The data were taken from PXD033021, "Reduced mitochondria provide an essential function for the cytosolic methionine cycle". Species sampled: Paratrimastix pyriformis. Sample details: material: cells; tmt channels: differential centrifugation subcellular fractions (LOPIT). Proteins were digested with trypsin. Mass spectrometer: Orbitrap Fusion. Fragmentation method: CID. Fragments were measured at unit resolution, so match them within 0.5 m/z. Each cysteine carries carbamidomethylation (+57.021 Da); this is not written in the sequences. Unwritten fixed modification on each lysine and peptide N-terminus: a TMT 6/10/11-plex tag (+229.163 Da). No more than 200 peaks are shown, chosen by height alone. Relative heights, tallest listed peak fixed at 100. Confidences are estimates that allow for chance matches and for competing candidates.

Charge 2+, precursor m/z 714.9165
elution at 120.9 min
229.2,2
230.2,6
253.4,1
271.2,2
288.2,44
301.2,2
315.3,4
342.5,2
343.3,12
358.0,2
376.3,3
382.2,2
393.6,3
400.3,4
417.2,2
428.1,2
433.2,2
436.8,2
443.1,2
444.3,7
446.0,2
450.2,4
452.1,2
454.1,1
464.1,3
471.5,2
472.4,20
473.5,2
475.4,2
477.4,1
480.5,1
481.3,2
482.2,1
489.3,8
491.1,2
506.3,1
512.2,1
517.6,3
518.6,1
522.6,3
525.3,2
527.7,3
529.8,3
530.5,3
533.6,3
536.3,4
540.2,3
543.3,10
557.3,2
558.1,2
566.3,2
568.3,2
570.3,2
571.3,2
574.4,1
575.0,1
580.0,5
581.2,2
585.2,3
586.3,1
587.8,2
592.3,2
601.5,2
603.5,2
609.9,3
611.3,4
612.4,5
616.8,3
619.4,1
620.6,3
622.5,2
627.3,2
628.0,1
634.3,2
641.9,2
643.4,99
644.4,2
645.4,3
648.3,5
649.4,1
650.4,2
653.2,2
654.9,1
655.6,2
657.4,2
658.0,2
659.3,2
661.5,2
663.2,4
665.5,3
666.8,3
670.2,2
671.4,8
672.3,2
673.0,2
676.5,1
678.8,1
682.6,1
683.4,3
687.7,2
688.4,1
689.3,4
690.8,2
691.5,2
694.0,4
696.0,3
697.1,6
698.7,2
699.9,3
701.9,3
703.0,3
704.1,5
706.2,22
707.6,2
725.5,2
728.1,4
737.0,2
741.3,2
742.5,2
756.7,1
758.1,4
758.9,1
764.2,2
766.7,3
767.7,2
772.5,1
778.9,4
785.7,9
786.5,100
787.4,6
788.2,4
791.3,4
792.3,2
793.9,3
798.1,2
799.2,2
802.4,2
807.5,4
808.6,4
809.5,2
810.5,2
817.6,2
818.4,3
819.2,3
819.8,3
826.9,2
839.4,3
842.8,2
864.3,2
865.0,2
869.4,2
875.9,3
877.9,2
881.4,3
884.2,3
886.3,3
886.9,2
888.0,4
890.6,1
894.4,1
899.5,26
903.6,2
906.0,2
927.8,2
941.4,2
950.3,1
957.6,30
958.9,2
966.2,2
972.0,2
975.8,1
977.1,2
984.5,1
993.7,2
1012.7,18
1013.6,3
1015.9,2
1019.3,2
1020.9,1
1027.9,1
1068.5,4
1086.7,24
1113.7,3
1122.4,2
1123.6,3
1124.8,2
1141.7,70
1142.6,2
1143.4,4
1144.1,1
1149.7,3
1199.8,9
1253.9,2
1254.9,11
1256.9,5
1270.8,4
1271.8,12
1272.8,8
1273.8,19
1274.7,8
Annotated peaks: 288.2 -> y2; 530.5 -> y4; 643.4 -> y5; 957.6 -> y8; 1086.7 -> y9; 343.3 -> b1; 472.4 -> b2; 543.3 -> b3; 671.4 -> b4; 786.5 -> b5; 899.5 -> b6; 1012.7 -> b7; 1141.7 -> b8; 1254.9 -> b9; 525.3 -> b3-H2O; 881.4 -> b6-H2O; 315.3 -> a1; 706.2 -> precursor-H2O++; 473.5 -> b2 isotope; 644.4 -> y5 isotope; 672.3 -> b4 isotope; 787.4 -> b5 isotope; 1013.6 -> b7 isotope; 1142.6 -> b8 isotope
Peptide candidates: {"LEAQDILELR": "99%"}
Molecular formula: C60[13C]4H110N15[15N]O20 | Precursor mass error: -0.2 ppm | Matched intensity: 52% | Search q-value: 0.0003 | Species: Paratrimastix pyriformis | Stretches of unproven order: none